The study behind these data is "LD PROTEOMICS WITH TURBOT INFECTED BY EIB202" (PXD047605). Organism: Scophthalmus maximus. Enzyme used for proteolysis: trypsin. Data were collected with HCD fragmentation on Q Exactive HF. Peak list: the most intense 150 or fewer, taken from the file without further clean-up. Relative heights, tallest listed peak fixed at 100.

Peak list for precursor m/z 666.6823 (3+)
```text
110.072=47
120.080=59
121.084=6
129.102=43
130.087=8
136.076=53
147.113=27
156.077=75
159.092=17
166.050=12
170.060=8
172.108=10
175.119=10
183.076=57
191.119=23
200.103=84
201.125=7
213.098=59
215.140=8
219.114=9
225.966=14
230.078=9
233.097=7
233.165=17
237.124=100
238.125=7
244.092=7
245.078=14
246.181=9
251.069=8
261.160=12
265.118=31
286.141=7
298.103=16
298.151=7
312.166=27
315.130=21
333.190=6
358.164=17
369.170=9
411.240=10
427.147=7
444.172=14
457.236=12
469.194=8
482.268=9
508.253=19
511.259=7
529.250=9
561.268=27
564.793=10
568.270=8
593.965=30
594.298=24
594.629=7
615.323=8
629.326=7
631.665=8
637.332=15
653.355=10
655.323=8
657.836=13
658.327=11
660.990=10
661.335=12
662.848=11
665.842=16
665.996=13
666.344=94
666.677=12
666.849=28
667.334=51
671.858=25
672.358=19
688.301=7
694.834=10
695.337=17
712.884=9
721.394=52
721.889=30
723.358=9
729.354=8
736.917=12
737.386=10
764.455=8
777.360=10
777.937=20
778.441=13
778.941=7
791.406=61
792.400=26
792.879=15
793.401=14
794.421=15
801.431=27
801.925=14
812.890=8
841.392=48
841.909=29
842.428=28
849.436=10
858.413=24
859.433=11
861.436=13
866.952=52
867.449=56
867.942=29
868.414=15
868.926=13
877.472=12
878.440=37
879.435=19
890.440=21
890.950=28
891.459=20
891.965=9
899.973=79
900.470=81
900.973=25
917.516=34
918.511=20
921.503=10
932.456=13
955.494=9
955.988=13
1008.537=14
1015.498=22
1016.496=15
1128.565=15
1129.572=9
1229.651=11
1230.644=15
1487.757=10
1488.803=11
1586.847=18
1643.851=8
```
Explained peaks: 156.077 y1, 213.098 y2, 312.166 y3, 411.240 y4, 482.268 y5, 791.406 y8, 878.440 y9, 1015.498 y10, 508.253 y10(2+), 1128.565 y11, 564.793 y11(2+), 615.323 y12(2+), 671.858 y13(2+), 721.394 y14(2+), 777.937 y15(2+), 899.973 y17(2+), 200.103 b2, 315.130 b3, 444.172 b4, 662.848 y13-H2O(2+), 955.494 y18-NH3(2+), 183.076 b2-NH3, 298.103 b3-NH3, 427.147 b4-NH3, 172.108 a2, 666.677 precursor(3+), 286.141 internal DAV, 358.164 internal DEI, 110.072 immonium H, 672.358 y13(2+) iso1, 721.889 y14(2+) iso1, 778.441 y15(2+) iso1, 778.941 y15(2+) iso2, 900.470 y17(2+) iso1, 900.973 y17(2+) iso2, 955.988 y18-NH3(2+) iso1, 1016.496 y10 iso1, 1129.572 y11 iso1
Best candidate: AQDEIVLTLHSPPDAVVGH - 0.99
Modifications: none; Calculated monoisotopic mass: 1997.0218 Da; Error: +1.6 ppm; Explained intensity: 37%; Bonds covered: 15 of 18; Residues the ladder does not order: A1-Q2, P12-D14